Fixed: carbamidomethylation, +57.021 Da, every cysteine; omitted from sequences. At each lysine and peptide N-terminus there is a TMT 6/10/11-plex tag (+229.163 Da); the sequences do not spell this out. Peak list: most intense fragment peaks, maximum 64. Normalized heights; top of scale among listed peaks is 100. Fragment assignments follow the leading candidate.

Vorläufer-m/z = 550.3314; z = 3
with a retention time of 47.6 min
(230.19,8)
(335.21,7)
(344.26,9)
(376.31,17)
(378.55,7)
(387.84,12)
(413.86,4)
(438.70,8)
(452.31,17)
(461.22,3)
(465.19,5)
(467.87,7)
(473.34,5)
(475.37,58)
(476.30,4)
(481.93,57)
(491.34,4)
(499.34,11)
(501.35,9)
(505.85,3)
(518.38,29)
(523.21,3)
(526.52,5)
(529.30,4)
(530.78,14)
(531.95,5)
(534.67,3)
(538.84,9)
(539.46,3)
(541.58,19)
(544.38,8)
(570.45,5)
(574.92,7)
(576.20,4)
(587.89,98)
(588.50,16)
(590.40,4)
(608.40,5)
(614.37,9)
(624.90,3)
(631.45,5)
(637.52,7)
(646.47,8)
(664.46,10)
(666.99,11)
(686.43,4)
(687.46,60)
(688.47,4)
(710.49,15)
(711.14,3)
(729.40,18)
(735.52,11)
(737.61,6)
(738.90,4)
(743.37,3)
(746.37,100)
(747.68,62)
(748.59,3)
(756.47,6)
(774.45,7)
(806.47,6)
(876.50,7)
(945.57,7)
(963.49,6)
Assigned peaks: y(4)(2+) 344.26; y(1) 376.31; y(2) 475.37; y(2) 13C 476.30; b(7)(2+) 481.93; b(3) 501.35; b(8)(2+) 530.78; y(8)(2+) 574.92; b(9)(2+) 587.89; y(3) 590.40; y(9)(2+) 631.45; b(10)(2+) 637.52; b(4)-H2O 646.47; b(4) 664.46; y(10)(2+) 666.99; y(4) 687.46; y(4) 13C 688.47; b(5) 735.52; b(6) 806.47
Ranking:
- SAIYAARPDVK 99%
Modified residues: only the fixed ones
Chemical formula: C69[13C]8H127N17[15N]2O20
Calculated monoisotopic mass: 1647.9714 Da
Share of listed intensity explained: 45%
Bonds covered: 10 of 10
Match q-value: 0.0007
Taxon: Homo sapiens
Cleavage: one end was not made by the enzyme
Residues whose order the peaks leave open: none

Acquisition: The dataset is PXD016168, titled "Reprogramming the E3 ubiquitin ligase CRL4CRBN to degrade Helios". The sample comes from Homo sapiens. Sample details: run type: fraction series; strain: Jurkat; material: cells; health: T-cell acute lymphoblastic leukemia cell line; time: 4 hours; tmt channels: vehicle (DMSO) x3, ALV1 1 µM, ALV2 1 µM; fraction: 16. Digestion: trypsin. Fragmentation by CID; spectra measured on Orbitrap Fusion Lumos. Fragment masses are of low resolution, good to about 0.5 m/z.